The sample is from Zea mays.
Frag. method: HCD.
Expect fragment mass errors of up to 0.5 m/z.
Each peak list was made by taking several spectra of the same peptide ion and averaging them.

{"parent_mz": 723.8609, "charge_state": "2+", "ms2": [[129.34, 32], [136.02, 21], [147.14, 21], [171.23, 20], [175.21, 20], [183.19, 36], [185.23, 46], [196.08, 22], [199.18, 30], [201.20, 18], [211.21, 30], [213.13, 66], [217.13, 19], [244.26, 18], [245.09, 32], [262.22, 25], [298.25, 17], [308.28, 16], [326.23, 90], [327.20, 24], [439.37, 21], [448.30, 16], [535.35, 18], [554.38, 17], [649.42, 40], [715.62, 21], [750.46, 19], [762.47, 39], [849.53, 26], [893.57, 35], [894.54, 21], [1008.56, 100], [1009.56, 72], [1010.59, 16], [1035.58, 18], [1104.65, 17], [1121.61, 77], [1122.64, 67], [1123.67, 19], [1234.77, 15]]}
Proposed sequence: DPIIDMINSSVDK
Chance of being right: 99%
Elemental formula: C61H103N15O23S
Calculated mass: 1445.7072 Da
Intensity explained: 67%
Cleavages seen: 10 of 12
Fragment ions:
y9: 1008.56
b3: 326.23
y10: 1121.61
y9 isotope: 1009.56
y10 isotope: 1122.64
b2: 213.13
a2: 185.23
y6: 649.42
y7: 762.47
y8: 893.57
y2: 262.22
b2-NH3: 196.08
y1: 147.14
b4: 439.37
y5: 535.35
y2-H2O: 244.26
a3: 298.25
y10-NH3: 1104.65
b5: 554.38
y4: 448.30
b3-H2O: 308.28
y11: 1234.77